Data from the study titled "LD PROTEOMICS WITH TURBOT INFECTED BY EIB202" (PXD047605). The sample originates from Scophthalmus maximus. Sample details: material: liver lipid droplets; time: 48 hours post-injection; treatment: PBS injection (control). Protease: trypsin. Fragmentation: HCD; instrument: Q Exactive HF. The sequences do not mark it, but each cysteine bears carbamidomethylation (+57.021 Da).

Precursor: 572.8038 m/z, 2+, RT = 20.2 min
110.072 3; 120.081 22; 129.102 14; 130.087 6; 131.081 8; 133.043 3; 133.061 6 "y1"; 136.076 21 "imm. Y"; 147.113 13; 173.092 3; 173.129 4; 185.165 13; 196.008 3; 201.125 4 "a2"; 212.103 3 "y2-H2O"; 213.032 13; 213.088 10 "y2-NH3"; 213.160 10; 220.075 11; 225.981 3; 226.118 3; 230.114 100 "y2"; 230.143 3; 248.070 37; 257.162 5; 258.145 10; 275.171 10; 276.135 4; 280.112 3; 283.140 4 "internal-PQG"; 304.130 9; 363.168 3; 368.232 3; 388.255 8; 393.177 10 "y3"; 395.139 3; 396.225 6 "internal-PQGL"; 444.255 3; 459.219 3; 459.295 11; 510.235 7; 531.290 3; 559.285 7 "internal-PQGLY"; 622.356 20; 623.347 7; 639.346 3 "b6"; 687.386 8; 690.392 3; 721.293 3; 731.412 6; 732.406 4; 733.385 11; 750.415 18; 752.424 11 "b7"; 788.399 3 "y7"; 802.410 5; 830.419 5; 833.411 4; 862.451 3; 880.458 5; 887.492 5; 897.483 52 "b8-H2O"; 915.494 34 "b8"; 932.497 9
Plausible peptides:
1) LDKPQGLYPN | near certain, 99%
Modifications: none; Molecular formula: C52H81N13O16; Theoretical neutral mass: 1143.5924 Da; Matched intensity: 43%; Specificity: one end was not made by the enzyme; Order not shown by the fragments: L1-K3, P4-G6